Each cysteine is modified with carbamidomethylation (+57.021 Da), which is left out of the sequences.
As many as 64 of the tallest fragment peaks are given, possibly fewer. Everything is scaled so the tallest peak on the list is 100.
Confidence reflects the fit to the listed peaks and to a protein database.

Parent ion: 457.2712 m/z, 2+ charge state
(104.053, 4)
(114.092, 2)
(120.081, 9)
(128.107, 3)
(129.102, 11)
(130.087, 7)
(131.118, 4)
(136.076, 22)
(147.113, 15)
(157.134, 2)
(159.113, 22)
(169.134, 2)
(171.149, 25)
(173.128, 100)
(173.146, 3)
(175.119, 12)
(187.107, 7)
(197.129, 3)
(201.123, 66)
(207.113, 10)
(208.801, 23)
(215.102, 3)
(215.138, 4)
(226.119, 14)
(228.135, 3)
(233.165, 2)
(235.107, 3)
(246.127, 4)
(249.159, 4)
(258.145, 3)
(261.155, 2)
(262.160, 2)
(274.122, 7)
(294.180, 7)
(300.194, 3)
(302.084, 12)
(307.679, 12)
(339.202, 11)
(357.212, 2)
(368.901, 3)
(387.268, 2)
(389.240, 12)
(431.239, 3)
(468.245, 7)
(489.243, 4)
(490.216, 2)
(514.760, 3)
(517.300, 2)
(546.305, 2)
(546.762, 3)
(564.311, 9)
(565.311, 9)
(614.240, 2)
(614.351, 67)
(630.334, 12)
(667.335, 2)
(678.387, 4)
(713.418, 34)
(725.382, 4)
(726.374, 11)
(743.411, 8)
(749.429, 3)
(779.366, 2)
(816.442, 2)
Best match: SIVPQLEK
P(correct): 99%
Mods: none; Molecular formula: C41H72N10O13; Calculated mass: 912.5280 Da; Intensity explained: 56%; Bonds covered: 5 of 7; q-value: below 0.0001; Measured neutral mass: 912.528 Da; Order taken from the database: S1-I2, L6-E7
Annotation: 129.10 y1-H2O | 130.09 y1-NH3 | 147.11 y1 | 169.13 internal VP-CO | 173.13 a2 | 197.13 internal VP | 201.12 b2 | 226.12 internal PQ | 258.15 y2-H2O | 300.19 b3 | 307.68 y5(2+) | 339.20 internal PQL | 357.21 y6(2+) | 389.24 y3 | 468.25 internal PQLE | 517.30 y4 | 614.35 y5 | 713.42 y6

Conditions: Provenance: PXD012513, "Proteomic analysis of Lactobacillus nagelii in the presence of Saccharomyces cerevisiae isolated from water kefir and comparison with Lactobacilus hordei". Sample details: organism: Liquorilactobacillus hordei; strain: TMW 1.1822; material: whole culture cells; treatment: none (single culture); time: 10 hour; medium: water kefir medium. Digestion was done with trypsin. Setup: Q Exactive HF, HCD.